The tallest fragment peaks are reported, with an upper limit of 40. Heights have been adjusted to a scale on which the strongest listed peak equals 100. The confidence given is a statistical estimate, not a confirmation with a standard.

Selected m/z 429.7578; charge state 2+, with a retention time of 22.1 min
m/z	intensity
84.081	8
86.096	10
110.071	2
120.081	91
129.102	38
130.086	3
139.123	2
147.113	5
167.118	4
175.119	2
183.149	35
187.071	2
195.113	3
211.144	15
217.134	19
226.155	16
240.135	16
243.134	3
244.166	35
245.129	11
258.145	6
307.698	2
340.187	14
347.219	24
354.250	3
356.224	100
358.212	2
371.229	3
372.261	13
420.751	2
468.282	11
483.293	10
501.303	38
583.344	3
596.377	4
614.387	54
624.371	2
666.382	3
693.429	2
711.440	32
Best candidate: FPIEKPK
ID confidence: 0.99
Other candidates: none found
Elemental formula: C42H67N9O10 | Bond coverage: 6 of 6 | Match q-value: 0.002 | Order not shown by the fragments: none
What each peak is:
  84.081 immonium K-NH3
  86.096 immonium L/I
  120.081 immonium F
  129.102 y(1)-H2O+
  130.086 y(1)-NH3+
  147.113 y(1)+
  183.149 internal PI-CO
  211.144 internal PI
  217.134 a(2)+
  226.155 y(2)-H2O+
  240.135 internal EK-H2O
  243.134 internal IE
  244.166 y(2)+
  245.129 b(2)+
  258.145 internal EK
  307.698 y(5)++
  340.187 internal PIE
  347.219 y(6)-H2O++
  354.250 y(3)-H2O+
  356.224 y(6)++
  358.212 b(3)+
  371.229 internal IEK
  372.261 y(3)+
  420.751 prec-H2O++
  468.282 internal PIEK
  483.293 y(4)-H2O+
  501.303 y(4)+
  596.377 y(5)-H2O+
  614.387 y(5)+
  693.429 y(6)-H2O+
  711.440 y(6)+

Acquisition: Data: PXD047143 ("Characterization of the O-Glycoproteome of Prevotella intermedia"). Sample source (organism): Prevotella intermedia ATCC 25611 = DSM 20706. Sample details: strain: ATCC 25611. enzyme=trypsin. Measurements were performed with Orbitrap Fusion Lumos as the instrument.